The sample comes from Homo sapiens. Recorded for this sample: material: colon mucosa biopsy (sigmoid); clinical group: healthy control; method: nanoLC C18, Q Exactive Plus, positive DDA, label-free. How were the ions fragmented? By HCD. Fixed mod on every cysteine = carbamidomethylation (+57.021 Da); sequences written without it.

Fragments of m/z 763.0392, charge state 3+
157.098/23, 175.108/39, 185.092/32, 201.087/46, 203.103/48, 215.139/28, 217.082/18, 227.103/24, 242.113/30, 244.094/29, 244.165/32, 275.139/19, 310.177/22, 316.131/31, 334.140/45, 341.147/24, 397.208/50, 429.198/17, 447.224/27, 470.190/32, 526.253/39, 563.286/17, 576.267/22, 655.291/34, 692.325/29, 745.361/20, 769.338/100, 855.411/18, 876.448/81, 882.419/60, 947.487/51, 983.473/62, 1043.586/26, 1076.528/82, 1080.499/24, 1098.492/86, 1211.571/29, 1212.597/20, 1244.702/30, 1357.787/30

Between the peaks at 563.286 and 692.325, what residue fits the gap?
Here the gap is 129.039, a match for glutamate (E) with its residue mass of 129.043.

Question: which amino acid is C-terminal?
Lysine [K].

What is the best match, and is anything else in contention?
KTAFDEAIAELDTLNEESYK
Confidence: 0.99
Alternatives: none

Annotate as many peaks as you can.
y2 (310.177) | y3 (397.208) | y4 (526.253) | y5 (655.291) | y6 (769.338) | y7 (882.419) | y8 (983.473) | y9 (1098.492) | y10 (1211.571) | b5 (563.286) | b6 (692.325) | b8 (876.448) | b9 (947.487) | b10 (1076.528) | y9-H2O (1080.499) | b7-H2O (745.361) | internal-EA (201.087) | internal-TL (215.139) | internal-DT (217.082) | internal-NE (244.094) | internal-AFD (334.140) | internal-DEAI (429.198)

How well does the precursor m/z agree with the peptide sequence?
The m/z should be 763.0374 in theory, so the error is +2.4 ppm.

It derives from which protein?
14-3-3 protein beta/alpha (YWHAB, P31946), residues 195 to 214.

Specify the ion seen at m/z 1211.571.
Ion: y10. m/z: 1211.571. Corresponds to the last 10 residues (LDTLNEESYK), charge 1+.

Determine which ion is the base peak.
The ion y6 gives the peak at m/z 769.338; it corresponds to the last 6 residues (NEESYK), charge 1+.